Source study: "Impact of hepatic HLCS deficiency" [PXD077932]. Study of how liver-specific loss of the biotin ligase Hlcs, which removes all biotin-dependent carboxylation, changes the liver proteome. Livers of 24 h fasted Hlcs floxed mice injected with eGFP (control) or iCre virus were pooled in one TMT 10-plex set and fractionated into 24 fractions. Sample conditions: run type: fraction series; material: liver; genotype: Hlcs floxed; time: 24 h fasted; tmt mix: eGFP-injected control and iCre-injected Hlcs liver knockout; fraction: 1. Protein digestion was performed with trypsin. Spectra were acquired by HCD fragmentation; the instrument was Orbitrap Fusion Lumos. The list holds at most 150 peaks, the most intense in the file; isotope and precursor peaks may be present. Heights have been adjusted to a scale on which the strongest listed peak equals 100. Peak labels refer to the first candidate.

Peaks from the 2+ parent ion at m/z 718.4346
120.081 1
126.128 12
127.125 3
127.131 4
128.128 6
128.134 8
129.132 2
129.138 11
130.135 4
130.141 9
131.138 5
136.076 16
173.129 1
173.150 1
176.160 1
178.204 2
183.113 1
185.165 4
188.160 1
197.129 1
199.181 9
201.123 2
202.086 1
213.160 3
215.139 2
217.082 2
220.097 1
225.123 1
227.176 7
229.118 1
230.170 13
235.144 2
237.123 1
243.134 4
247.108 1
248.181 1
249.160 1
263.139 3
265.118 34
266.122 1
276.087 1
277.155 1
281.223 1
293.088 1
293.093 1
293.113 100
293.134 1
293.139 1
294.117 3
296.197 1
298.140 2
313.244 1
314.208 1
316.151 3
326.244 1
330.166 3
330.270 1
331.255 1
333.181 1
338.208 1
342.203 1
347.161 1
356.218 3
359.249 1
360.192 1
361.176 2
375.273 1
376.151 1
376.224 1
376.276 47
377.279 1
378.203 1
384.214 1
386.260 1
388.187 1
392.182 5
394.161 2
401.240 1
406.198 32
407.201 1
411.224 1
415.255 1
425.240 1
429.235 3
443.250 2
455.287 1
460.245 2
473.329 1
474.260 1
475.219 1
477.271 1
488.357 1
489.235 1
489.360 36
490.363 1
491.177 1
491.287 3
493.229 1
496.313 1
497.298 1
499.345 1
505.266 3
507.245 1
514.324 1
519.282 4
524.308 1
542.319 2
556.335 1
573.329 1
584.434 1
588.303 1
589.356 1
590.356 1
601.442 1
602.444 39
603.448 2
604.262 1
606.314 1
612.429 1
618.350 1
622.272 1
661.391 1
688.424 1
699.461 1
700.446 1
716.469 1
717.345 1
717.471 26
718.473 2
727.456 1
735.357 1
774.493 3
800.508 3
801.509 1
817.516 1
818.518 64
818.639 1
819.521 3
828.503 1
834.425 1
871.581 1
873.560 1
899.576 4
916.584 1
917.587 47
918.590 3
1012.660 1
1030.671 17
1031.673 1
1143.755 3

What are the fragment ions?
tag reporter: 126.13
tag reporter: 127.13
tag reporter: 127.13
tag reporter: 128.13
tag reporter: 128.13
tag reporter: 129.13
tag reporter: 129.14
tag reporter: 130.14
tag reporter: 130.14
tag reporter: 131.14
imm. Y: 136.08
int. VT-CO: 173.13
int. VT-H2O: 183.11
int. IV-CO: 185.17
int. II-CO: 199.18
int. VT: 201.12
int. IV: 213.16
int. EI-CO: 215.14
int. TD: 217.08
int. EI-H2O: 225.12
int. II: 227.18
int. DL: 229.12
cleaved tag: 230.17
int. EI: 243.13
a2: 265.12
a2 13C: 266.12
b2: 293.11
b2 13C: 294.12
int. IVT-H2O: 296.20
int. VTD-H2O: 298.14
int. IVT: 314.21
int. VTD: 316.15
int. IIV: 326.24
int. TDL: 330.17
int. EII-H2O: 338.21
int. DLL: 342.20
int. EII: 356.22
y1-NH3: 359.25
y1: 376.28
y1 13C: 377.28
a3: 378.20
b3-H2O: 388.19
b3: 406.20
b3 13C: 407.20
int. IVTD: 429.24
int. TDLL: 443.25
int. EIIV: 455.29
y2: 489.36
y2 13C: 490.36
a4: 491.29
b4: 519.28
y3-H2O: 584.43
a5: 590.36
y3: 602.44
y3 13C: 603.45
b5: 618.35
y4-H2O: 699.46
y4-NH3: 700.45
y5-H2O: 800.51
y5-H2O 13C: 801.51
y5: 818.52
y5 13C: 819.52
b7: 834.43
y6-H2O: 899.58
y6: 917.59
y6 13C: 918.59
y7-H2O: 1012.66
y7: 1030.67
y7 13C: 1031.67
y8: 1143.76

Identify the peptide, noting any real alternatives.
YEIIVTDLLK(+229.16) 99%